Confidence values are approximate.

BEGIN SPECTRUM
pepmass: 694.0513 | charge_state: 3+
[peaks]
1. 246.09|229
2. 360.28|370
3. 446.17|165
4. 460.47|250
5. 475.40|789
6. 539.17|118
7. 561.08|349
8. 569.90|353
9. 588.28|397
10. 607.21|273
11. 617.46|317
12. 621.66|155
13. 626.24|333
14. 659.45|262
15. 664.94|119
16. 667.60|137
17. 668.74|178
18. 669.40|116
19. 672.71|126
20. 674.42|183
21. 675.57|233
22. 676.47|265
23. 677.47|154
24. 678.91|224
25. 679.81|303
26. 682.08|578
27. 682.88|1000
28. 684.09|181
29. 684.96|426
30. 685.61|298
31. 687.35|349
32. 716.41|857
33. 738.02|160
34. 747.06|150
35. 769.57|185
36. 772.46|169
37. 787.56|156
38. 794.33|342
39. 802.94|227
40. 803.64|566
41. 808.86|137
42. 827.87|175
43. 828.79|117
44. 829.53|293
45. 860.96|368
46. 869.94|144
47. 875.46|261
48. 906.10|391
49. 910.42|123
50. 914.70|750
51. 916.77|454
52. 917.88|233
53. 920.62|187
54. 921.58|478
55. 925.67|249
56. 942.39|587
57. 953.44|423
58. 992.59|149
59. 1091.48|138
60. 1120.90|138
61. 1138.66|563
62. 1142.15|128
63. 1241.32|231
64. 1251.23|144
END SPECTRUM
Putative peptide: not identified
Precursor neutral mass: 2079.132 Da

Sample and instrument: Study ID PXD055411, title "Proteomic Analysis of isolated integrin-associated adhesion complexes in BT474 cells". The sample was prepared from Homo sapiens. Conditions of this sample: strain: BT474; material: isolated integrin-associated adhesion complexes. For these measurements the instrument was LTQ FT. Low-resolution MS/MS; allow 0.5 m/z on fragment masses.